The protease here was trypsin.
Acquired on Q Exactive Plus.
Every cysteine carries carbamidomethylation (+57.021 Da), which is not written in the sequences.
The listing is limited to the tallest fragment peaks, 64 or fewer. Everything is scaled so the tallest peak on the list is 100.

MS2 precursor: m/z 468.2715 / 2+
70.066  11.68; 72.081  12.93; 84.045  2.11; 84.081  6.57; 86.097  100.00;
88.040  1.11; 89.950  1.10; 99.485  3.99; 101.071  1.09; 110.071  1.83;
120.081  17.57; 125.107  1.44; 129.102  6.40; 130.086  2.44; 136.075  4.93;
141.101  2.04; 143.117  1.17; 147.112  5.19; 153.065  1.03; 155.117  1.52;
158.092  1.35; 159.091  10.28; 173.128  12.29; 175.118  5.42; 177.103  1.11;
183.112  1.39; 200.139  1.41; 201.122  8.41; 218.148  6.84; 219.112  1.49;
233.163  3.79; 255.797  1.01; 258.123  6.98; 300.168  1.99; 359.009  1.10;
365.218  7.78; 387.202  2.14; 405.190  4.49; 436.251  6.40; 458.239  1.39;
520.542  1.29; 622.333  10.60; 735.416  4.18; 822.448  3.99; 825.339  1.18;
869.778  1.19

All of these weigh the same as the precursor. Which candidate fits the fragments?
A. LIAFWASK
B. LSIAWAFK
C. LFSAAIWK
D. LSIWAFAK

Candidate D.

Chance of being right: 0.99
Peak identities: {"y1": 147.112, "y2": 218.148, "y3": 365.218, "y4": 436.251, "y5": 622.333, "y6": 735.416, "y7": 822.448, "b2": 201.122, "y1-H2O": 129.102, "y1-NH3": 130.086, "y2-H2O": 200.139, "b2-H2O": 183.112, "a2": 173.128, "int AF": 219.112, "int WA": 258.123, "int IW": 300.168, "int SIW": 387.202, "int WAF": 405.190, "int SIWA": 458.239, "imm(K-NH3)": 84.081, "imm(L/I)": 86.097, "imm(F)": 120.081, "imm(W)": 159.091}